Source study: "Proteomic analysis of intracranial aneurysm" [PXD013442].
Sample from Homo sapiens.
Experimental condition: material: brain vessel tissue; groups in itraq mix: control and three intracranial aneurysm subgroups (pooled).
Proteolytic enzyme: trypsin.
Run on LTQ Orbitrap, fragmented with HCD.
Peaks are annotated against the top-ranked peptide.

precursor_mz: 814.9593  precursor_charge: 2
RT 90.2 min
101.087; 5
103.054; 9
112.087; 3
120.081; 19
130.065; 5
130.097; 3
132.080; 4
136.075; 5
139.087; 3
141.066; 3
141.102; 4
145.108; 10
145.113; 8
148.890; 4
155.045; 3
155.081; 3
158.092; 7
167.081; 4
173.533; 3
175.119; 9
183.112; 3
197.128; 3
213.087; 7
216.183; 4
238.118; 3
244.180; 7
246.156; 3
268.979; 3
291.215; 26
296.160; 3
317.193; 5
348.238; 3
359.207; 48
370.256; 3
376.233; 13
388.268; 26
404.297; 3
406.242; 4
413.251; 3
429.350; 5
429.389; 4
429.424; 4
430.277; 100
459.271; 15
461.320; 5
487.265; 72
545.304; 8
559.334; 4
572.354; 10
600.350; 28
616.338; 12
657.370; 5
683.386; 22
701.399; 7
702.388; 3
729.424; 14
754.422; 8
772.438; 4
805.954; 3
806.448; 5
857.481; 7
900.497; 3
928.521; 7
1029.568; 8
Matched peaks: {"175.12": "y1", "246.16": "y2", "317.19": "y3", "430.28": "y4", "545.30": "y5", "616.34": "y6", "729.42": "y7", "857.48": "y8", "928.52": "y9", "1029.57": "y10", "244.18": "b1", "359.21": "b2", "487.27": "b3", "600.35": "b4", "701.40": "b5", "772.44": "b6", "900.50": "b7", "158.09": "y1-17", "413.25": "y4-17", "683.39": "b5-18", "754.42": "b6-18", "216.18": "a1", "459.27": "a3", "572.35": "a4", "805.95": "p-18^2+", "806.45": "p-17^2+", "112.09": "immonium R-17", "145.11": "whole tag"}
Leading candidate: [iTRAQ4plex]-VDQLTAQLADLAAR
ID confidence: 0.99
Next best: -
PTMs: an iTRAQ 4-plex tag on the N-terminus
Bond coverage: 13 of 13
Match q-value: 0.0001
Source protein: Vinculin (VCL, P18206)
Residues: 548-561
Neutral mass: 1627.904 Da
Order not shown by the fragments: none